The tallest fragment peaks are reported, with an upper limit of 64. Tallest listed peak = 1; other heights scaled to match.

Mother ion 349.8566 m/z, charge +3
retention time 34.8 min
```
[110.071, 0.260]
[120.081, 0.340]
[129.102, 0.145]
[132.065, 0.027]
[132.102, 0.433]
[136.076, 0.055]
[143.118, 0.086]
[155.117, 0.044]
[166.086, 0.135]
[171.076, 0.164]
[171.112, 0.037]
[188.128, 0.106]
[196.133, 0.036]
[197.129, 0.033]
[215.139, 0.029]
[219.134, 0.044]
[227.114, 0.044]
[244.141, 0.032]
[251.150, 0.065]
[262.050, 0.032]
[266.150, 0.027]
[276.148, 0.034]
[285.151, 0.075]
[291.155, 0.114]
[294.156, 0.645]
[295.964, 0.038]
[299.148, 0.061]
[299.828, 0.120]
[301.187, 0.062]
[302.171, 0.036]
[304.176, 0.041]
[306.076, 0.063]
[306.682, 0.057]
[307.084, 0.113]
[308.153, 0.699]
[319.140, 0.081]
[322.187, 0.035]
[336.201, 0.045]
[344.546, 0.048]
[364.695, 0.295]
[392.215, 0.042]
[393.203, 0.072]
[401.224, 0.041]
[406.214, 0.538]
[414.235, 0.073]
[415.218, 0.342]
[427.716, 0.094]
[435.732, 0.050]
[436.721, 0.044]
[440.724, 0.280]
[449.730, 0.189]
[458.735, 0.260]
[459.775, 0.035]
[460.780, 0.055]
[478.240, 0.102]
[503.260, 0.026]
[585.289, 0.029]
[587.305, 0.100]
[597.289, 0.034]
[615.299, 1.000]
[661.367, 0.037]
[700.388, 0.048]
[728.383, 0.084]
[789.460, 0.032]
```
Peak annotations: immonium H 110.071; immonium F 120.081; y1 132.102; LT-H2O internal 197.129; LT internal 215.139; y2 219.134; b2-NH3 227.114; b2 244.141; HL internal 251.150; b5-H2O(2+) 299.148; y3-H2O 302.171; RF internal 304.176; b5(2+) 308.153; b6(2+) 364.695; b7-H2O(2+) 406.214; b7(2+) 415.218; b8-H2O(2+) 449.730; b8(2+) 458.735; b4 478.240; a5 587.305; b5-H2O 597.289; b5 615.299; a6 700.388; b6 728.383
Candidate sequences: {"SRFSHLTSL": "99%"}
Modified residues: none
Elemental formula: C46H74N14O14
Mass error: -2.8 ppm
Intensity explained: 61%
Cleavages seen: 6 of 8
From protein: La-related protein 1 (LARP1, Q6PKG0)
Residues: 577-585
Organism: Homo sapiens
Precursor neutral mass: 1046.548 Da
Order taken from the database: S1-R2, F3-S4

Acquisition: The sample originates from Homo sapiens. Sample conditions: strain: LP-1; material: cell line MHC class I immunopeptides; extract: 50% acetonitrile C18 elution. Which protease was used? None; the peptides were measured undigested. Instrument: Q Exactive, HCD.